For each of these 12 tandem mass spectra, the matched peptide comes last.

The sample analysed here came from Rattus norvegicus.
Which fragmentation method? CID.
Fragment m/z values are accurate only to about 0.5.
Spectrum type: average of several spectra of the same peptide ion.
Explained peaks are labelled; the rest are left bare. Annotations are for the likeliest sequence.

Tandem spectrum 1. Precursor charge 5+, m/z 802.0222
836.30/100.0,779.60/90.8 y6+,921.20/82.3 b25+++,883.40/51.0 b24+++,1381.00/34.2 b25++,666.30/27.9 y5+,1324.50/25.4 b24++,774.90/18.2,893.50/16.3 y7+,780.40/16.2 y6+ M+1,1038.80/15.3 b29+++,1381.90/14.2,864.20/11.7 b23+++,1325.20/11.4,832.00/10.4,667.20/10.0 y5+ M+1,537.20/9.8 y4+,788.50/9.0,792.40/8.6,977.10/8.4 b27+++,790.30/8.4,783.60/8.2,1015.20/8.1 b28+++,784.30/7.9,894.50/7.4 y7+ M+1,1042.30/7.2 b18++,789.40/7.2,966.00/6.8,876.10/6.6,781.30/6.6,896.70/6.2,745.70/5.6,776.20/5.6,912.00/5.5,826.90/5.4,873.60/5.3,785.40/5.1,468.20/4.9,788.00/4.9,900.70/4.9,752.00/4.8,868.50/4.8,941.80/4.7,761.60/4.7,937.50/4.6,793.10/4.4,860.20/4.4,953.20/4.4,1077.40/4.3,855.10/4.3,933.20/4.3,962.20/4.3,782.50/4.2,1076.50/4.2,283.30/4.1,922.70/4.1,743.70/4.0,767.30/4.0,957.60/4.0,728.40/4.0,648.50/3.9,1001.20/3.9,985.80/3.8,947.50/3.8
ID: ILTGDHVNHLIHLIYDLDVASHIGLPANANLEEFNK (confidence 90%)
Calculated monoisotopic mass: 4005.0748 Da

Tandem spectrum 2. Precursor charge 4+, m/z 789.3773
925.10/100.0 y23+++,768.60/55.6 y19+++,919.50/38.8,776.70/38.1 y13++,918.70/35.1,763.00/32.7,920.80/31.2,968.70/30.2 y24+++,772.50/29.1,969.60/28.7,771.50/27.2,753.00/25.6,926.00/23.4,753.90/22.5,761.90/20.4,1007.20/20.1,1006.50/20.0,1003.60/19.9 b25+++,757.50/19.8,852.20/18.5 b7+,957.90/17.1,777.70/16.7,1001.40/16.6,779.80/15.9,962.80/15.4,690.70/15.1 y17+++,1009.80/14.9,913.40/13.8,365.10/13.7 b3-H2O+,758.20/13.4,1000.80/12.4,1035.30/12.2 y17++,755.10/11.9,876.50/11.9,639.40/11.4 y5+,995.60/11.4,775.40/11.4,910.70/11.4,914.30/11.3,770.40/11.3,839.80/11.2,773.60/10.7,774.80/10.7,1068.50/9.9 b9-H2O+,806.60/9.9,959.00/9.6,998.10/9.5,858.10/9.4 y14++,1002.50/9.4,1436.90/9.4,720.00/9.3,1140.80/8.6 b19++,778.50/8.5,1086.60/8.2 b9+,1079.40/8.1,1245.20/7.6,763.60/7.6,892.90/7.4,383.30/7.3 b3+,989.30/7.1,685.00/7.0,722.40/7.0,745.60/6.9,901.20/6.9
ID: HNMPPC(+57.02)DFSPEKYQSLAYNHVLEIHK (confidence 99%)
Calculated monoisotopic mass: 3153.4801 Da

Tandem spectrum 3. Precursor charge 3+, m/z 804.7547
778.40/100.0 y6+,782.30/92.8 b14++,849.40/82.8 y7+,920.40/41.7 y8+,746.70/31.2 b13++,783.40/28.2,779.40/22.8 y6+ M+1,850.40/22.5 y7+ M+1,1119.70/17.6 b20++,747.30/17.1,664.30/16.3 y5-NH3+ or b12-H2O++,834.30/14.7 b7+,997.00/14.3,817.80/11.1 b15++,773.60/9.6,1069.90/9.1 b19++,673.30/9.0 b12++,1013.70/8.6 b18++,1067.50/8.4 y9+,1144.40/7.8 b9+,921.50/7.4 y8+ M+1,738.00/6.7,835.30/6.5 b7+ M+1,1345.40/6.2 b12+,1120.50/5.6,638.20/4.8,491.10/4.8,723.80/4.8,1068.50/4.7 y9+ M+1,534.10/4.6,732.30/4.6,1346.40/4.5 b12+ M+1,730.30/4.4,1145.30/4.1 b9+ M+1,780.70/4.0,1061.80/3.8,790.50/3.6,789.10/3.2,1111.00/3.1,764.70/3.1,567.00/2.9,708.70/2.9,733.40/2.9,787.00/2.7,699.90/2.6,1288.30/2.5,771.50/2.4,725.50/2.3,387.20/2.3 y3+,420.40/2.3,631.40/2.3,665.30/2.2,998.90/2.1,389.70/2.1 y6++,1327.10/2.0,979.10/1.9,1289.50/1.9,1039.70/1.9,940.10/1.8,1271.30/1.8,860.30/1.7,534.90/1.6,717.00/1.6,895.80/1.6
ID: LLLM(+15.99)M(+15.99)TVYFGSGFAAPFFIVR (confidence 99%)
Calculated monoisotopic mass: 2411.2422 Da

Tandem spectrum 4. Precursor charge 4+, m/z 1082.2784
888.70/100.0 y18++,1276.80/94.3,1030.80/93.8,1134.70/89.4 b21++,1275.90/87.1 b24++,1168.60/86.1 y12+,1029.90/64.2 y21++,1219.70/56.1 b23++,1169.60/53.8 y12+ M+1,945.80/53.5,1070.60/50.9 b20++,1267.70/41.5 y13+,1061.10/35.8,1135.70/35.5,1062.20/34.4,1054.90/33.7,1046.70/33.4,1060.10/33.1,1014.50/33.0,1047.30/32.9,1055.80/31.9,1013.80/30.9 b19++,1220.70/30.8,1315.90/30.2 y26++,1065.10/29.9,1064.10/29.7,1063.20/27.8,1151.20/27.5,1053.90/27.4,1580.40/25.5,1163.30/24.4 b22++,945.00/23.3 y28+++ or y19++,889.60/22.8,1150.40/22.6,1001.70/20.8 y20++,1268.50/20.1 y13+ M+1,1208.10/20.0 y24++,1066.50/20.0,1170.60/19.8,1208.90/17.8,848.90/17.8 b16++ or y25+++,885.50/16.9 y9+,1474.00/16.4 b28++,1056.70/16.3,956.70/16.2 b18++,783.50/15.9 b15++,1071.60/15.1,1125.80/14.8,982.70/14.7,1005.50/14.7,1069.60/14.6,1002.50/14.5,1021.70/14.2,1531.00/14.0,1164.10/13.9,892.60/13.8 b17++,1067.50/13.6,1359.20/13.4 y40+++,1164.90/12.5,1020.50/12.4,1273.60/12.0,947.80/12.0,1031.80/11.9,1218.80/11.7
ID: NHGDSPHSPDASYEAMSQDLQGLLPQLGLVPSVLVGHSMGGK (confidence 90%)
Calculated monoisotopic mass: 4325.0845 Da

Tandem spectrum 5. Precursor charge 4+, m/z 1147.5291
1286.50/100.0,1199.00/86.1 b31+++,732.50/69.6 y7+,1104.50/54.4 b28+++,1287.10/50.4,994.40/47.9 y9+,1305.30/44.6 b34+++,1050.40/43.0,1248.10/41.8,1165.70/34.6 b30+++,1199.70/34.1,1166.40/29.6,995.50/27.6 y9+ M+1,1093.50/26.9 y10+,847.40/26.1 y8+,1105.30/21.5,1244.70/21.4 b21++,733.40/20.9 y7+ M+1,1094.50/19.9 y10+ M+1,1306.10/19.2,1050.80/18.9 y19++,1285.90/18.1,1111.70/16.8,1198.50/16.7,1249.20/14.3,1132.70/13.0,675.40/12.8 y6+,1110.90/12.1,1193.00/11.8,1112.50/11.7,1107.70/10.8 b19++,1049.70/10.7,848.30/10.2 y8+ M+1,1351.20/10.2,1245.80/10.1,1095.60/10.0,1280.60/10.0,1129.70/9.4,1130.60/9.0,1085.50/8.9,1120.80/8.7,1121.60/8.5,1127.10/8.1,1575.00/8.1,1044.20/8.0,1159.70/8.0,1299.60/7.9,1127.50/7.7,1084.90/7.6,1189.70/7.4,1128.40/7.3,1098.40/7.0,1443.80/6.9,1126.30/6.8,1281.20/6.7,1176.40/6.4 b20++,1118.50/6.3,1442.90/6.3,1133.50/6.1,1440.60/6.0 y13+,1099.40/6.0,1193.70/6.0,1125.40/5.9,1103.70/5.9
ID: LEASHGSPFELEFQDFHLEHHPSC(+57.02)SLDYLAVFDGPTTNSR (confidence 90%)
Calculated monoisotopic mass: 4586.0873 Da

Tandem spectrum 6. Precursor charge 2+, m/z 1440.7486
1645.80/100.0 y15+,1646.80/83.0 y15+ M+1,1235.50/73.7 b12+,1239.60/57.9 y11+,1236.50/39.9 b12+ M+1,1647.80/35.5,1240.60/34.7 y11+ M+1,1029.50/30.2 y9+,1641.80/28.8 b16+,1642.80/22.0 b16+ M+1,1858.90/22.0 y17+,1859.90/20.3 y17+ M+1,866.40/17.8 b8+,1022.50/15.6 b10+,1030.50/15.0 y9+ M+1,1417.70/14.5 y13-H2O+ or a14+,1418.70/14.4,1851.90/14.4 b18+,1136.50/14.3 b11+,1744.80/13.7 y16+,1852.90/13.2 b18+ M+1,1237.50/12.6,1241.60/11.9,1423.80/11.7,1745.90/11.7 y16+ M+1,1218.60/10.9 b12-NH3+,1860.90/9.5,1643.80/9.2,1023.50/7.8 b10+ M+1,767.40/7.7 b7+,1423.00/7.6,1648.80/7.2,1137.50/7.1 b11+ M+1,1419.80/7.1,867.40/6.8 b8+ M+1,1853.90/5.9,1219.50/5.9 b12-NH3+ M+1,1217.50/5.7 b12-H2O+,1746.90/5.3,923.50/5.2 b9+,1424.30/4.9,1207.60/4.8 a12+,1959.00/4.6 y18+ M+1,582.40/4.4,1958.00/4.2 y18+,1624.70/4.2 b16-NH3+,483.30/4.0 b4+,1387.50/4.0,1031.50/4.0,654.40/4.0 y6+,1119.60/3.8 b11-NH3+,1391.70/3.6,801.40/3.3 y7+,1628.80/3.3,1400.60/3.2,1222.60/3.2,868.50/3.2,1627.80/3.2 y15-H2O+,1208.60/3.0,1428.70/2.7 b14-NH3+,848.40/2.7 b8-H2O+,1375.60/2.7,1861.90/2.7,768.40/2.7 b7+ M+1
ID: HMVDVGQVGVNVPIPVPLPMFSFTGSR (confidence 90%)
Calculated monoisotopic mass: 2879.4826 Da

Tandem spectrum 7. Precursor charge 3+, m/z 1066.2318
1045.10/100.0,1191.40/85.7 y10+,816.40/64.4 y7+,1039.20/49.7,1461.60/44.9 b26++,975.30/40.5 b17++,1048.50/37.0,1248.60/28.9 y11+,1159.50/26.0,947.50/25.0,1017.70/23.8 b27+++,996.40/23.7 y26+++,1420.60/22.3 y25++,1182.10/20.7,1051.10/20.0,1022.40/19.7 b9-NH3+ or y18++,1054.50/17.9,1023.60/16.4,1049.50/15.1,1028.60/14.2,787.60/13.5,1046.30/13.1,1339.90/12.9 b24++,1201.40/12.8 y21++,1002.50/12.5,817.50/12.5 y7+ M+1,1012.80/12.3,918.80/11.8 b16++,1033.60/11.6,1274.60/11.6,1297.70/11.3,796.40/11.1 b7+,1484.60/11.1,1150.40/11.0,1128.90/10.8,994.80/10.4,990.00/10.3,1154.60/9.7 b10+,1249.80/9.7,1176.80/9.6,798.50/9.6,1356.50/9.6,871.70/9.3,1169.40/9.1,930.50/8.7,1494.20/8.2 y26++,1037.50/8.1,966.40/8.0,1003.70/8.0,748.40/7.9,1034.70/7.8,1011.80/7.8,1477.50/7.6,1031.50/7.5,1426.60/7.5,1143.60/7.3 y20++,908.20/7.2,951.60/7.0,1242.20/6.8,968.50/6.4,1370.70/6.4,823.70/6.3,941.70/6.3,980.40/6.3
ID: LPFPIIDDKDRDLAILLGM(+15.99)LDPAEKDEK (confidence 90%)
Calculated monoisotopic mass: 3195.6737 Da

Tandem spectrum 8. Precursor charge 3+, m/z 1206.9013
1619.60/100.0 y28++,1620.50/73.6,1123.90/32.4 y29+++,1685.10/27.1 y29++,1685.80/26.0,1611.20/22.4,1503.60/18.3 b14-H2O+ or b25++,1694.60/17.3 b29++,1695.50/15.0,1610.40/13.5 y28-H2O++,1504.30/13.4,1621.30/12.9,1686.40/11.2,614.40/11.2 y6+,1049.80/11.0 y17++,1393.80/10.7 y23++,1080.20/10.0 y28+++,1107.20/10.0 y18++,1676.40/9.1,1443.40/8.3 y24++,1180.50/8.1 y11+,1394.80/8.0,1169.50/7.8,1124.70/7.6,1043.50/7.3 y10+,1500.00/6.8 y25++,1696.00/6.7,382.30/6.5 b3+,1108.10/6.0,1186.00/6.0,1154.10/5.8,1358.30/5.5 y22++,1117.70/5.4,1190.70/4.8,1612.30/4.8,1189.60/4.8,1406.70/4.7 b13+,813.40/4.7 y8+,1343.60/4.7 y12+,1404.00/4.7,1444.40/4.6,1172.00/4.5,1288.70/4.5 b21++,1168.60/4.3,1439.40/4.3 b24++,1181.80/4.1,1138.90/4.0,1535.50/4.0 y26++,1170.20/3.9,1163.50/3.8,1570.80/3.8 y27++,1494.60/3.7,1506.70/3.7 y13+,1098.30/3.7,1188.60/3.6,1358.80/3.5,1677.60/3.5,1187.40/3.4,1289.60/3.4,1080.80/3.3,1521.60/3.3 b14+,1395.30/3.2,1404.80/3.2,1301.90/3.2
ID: IHMPAALVANLC(+57.02)DDKYNWYYHTEAQPGLDGR (confidence 99%)
Calculated monoisotopic mass: 3617.6820 Da

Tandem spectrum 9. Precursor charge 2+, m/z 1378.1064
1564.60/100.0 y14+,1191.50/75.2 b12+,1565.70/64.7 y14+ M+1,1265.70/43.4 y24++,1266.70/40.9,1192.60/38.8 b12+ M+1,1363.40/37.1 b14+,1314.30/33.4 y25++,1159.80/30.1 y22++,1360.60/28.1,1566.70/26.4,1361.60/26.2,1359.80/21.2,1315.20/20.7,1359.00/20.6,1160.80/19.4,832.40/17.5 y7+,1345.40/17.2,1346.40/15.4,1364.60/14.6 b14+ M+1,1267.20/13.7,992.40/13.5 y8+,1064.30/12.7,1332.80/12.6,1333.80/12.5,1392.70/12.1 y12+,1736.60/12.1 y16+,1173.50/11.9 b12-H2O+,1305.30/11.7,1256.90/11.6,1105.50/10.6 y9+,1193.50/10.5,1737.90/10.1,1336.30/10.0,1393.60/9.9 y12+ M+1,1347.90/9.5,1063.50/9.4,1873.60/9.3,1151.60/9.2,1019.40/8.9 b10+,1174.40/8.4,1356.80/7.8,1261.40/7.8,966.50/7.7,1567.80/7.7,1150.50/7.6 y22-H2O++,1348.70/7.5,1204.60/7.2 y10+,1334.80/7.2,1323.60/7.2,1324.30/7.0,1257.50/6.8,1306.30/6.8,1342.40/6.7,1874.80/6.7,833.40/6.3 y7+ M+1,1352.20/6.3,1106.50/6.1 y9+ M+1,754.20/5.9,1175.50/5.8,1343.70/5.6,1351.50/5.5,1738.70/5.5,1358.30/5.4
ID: KPPDAGGC(+57.02)VHGDGDMGVLC(+57.02)PTGC(+57.02)ELR (confidence 99%)
Calculated monoisotopic mass: 2754.1982 Da

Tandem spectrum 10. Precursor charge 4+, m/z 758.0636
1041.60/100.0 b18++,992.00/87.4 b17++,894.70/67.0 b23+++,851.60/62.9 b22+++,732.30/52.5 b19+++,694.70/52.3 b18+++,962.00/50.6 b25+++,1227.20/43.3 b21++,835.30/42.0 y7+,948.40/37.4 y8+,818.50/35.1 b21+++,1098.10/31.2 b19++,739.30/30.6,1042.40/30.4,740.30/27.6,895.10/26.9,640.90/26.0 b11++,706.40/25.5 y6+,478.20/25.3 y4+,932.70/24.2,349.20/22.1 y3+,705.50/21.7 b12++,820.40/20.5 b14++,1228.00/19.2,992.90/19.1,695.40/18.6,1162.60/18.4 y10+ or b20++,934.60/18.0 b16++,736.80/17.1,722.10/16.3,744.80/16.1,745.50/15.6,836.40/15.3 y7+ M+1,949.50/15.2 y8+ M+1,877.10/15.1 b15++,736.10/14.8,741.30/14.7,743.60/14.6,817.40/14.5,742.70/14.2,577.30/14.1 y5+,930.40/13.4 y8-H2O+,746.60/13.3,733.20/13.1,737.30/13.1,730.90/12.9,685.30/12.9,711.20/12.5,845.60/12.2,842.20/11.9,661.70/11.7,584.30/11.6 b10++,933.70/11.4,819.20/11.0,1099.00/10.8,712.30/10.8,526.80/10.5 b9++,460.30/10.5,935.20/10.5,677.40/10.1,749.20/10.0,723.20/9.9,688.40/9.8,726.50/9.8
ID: HDGHDDDM(+15.99)IDIEDDLDDVIEEVEDSK (confidence 99%)
Calculated monoisotopic mass: 3028.2251 Da

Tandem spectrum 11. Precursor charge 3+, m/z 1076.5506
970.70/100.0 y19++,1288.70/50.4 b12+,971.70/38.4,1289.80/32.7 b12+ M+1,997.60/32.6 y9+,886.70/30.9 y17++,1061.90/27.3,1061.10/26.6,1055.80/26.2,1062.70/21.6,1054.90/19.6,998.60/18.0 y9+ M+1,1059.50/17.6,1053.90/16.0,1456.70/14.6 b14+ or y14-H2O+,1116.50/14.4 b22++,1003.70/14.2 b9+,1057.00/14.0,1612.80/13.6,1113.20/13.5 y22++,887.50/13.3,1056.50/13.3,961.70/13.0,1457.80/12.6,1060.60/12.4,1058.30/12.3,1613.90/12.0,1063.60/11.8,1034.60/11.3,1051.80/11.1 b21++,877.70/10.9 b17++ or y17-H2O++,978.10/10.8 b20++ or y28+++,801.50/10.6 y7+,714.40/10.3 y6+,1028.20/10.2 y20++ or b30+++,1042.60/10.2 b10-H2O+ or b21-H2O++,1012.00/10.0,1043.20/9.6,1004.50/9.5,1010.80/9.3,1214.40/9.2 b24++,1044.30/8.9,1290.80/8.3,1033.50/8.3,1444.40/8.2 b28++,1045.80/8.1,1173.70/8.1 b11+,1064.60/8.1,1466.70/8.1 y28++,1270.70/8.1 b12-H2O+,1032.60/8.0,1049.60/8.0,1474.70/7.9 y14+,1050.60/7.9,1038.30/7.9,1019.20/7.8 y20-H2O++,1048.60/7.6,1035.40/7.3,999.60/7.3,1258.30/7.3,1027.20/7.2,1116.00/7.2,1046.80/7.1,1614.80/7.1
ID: KPAHVILEDGIDPAPLSGGSFEPVSPEFHGK (confidence 90%)
Calculated monoisotopic mass: 3226.6299 Da

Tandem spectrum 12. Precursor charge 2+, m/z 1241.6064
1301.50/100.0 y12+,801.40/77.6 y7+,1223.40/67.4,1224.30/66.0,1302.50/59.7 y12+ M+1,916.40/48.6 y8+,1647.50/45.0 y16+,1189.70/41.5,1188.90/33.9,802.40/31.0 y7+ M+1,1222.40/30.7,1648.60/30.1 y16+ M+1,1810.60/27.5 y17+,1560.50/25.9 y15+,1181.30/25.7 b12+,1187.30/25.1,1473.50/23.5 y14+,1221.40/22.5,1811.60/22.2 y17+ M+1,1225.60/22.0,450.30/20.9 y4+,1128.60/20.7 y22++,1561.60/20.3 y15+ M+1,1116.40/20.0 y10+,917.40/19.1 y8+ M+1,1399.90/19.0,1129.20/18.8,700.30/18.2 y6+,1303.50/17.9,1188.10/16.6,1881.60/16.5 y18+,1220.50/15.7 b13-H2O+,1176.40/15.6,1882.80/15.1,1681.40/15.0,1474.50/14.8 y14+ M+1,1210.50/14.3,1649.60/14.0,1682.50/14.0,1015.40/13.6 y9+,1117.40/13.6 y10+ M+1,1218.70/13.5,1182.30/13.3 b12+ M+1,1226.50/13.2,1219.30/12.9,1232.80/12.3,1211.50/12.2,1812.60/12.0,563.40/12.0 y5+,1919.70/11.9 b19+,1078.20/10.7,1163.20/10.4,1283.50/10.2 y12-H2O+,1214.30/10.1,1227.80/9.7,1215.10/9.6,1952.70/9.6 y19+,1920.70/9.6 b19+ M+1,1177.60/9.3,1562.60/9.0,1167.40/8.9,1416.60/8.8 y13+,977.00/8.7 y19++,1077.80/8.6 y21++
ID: LITTTAAYSSGDGQTVDTHISTSR (confidence 99%)
Calculated monoisotopic mass: 2481.1983 Da